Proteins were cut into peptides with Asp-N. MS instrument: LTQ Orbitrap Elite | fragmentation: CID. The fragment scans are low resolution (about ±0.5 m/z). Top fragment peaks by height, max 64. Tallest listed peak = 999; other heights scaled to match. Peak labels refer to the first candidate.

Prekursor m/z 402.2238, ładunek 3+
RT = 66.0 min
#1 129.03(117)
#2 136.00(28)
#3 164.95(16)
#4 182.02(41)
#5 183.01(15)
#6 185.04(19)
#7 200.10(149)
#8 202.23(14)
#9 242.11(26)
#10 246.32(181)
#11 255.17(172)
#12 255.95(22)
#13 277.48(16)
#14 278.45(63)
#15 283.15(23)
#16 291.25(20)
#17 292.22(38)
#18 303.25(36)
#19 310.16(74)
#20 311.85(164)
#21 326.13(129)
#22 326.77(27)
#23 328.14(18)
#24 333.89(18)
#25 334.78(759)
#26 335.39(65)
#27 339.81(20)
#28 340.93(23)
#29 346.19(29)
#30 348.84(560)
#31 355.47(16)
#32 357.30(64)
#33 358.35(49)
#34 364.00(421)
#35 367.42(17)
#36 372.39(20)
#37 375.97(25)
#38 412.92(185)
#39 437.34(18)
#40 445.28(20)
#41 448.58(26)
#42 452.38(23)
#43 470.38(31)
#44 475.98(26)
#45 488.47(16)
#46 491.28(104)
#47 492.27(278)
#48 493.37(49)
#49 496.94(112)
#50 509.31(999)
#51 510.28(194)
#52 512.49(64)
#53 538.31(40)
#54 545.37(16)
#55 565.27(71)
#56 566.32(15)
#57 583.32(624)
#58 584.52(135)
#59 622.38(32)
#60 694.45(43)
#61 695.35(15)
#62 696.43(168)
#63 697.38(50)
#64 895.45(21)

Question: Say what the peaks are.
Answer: y1+ at 182.02, y2+ at 310.16, y4+ at 509.31, y4++ at 255.17, y5+ at 622.38, y5++ at 311.85, y8++ at 496.94, y9+++ at 364.00, b4+ at 470.38, b5+ at 583.32, b6+ at 696.43, b6++ at 348.84, b7++ at 412.92, b8+ at 895.45, b9++ at 512.49, y4-H2O+ at 491.28, y4-NH3+ at 492.27, b5-H2O+ at 565.27, immonium Y at 136.00, y4-NH3+ M+1 at 493.37, y4+ M+1 at 510.28, b5-H2O+ M+1 at 566.32, b5+ M+1 at 584.52, b6+ M+1 at 697.38

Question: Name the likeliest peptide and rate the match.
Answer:
  DPKELLQAKY: 99%

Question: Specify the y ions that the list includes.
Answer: y1, y2, y4, y5, y8 and y9.

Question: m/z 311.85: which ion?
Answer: m/z 311.85 corresponds to y5++, i.e. the last 5 residues (LQAKY), charge 2+.

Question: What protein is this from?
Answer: Eukaryotic translation initiation factor 3 subunit E (int6, O94513), residues 44 to 53.

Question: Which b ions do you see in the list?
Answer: b4, b5, b6, b7, b8 and b9.